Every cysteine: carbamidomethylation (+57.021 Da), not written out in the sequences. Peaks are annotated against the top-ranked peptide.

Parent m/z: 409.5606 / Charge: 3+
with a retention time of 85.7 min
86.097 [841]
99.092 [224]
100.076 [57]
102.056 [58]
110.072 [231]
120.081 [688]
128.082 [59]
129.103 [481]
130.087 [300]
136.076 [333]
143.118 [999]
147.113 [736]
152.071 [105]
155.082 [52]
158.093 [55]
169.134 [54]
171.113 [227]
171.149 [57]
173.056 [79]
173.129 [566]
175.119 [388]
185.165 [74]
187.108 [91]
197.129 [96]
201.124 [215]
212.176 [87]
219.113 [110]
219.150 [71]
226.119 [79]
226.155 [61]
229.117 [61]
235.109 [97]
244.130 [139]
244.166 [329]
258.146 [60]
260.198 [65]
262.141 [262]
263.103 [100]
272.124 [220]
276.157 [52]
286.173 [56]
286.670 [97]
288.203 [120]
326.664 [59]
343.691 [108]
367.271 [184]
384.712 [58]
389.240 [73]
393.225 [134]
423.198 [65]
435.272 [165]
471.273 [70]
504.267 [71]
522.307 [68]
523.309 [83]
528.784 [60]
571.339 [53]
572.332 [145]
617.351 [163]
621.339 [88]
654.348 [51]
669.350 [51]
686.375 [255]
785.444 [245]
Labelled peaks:
  143.12 a2
  86.10 Imm-L/I
  120.08 Imm-F
  175.12 y1
  686.38 y5
  785.44 y6
  110.07 Imm-H
  171.11 b2
  272.12 int(VDG)
  435.27 y3
  572.33 y4
  393.23 y6^2
  288.20 y2
  343.69 y5^2
  286.67 y4^2
  173.06 int(DG)
  471.27 y8^2
  258.15 a3
  528.78 y9^2
  384.71 y6-NH3^2
  158.09 y1-NH3
  669.35 y5-NH3
Candidates: {"AVDGVVNHFIR": "99%"}
PTMs: none; Molecular formula: C55H87N17O15; Monoisotopic mass: 1225.6568 Da; Mass error: +2.6 ppm; Backbone bonds with an ion: 8 of 10; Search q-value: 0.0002; From protein: Uncharacterized protein byn-1 (byn-1, Q20932); Residues: 358-368; Taxon: Caenorhabditis elegans; Residues whose order the peaks leave open: A1-V2, G4-V5

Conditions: The study's record names Caenorhabditis elegans and Homo sapiens. enzyme=trypsin. MS/MS on Q Exactive HF, fragmentation by HCD.